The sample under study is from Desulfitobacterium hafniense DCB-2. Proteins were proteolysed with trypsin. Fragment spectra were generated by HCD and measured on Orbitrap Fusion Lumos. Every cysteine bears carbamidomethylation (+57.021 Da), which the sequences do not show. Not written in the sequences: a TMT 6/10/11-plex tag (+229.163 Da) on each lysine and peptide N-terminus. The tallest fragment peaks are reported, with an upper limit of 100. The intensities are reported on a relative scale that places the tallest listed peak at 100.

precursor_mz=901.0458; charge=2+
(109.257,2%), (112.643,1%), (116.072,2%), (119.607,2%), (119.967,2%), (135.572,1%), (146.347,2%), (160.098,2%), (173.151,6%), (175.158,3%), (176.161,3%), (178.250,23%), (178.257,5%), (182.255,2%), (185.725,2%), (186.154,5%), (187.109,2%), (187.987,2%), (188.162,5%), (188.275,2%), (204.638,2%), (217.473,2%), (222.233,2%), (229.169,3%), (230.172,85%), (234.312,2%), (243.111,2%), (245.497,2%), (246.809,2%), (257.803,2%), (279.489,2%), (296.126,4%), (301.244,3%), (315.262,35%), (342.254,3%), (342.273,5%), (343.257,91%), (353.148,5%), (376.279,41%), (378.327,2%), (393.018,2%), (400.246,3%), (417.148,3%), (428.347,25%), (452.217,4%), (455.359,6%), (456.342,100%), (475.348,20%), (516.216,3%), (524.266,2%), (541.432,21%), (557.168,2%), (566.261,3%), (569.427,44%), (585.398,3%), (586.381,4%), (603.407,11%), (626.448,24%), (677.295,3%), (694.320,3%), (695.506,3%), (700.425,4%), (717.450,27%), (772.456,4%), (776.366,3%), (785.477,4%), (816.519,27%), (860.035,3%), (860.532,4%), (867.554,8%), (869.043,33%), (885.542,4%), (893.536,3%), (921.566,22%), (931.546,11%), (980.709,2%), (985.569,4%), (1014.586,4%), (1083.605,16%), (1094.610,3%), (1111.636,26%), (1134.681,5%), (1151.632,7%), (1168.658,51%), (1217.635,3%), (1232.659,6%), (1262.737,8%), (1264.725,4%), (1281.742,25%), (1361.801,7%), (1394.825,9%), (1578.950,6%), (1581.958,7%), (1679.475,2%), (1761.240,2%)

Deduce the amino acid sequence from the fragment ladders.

The precursor m/z of 901.0458 at charge 2+ translates to a neutral mass of 1800.077 Da.

y series read C-terminus first; origin at water plus a proton (19.018):
y1 376.279: +357.261 = K(+229.16)
y2 475.348: +99.069 = V
y3 603.407: +128.059 = Q
y4 717.450: +114.043 = N
y5 816.519: +99.069 = V
y6 931.546: +115.027 = D
y? 1232.659: +301.113 = a mass that would fit D + W
Remainder from the last y ion to MH+: 568.43 = a stretch of undetermined residues

b series, N-terminal end first, starting from the mass of a proton (1.007):
b1 343.257: +342.250 = L/I with the terminal +229.16
b2 456.342: +113.085 = L/I
b3 569.427: +113.085 = L/I
b4 626.448: +57.021 = G
b? 985.569: +359.121 = a stretch of undetermined residues

Given the precursor mass, the b ion at 626.448 and the y ion at 931.546 break bonds that are 244.10 apart: a mass that would fit M(+15.99) + P

Sequence with mass gaps: LLLG[244.10]DVNQVK. Each L may be isoleucine.

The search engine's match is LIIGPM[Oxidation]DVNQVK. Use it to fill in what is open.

PM[Oxidation] weighs 244.088, for the gap of 244.10.
The peptide's calculated mass is 1800.058 Da.

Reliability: almost certain
Peak assignments: {"y1": 376.279, "y2": 475.348, "y3": 603.407, "y4": 717.450, "y5": 816.519, "y6": 931.546, "y9": 1232.659, "b1": 343.257, "b2": 456.342, "b3": 569.427, "b4": 626.448, "b7": 985.569, "y3-H2O": 585.398, "y3-NH3": 586.381, "y4-NH3": 700.425, "y7-CH4SO": 1014.586, "y8-CH4SO": 1111.636, "y9-CH4SO": 1168.658, "y10-CH4SO": 1281.742, "y11-CH4SO": 1394.825, "b7-CH4SO": 921.566, "b9-CH4SO": 1134.681, "b10-CH4SO": 1262.737, "b11-CH4SO": 1361.801, "a1": 315.262, "a2": 428.347, "a3": 541.432, "precursor-CH4SO++": 869.043, "int(NQ)": 243.111, "int(GPM[Oxidation]D)": 417.148, "cleaved tag": 230.172}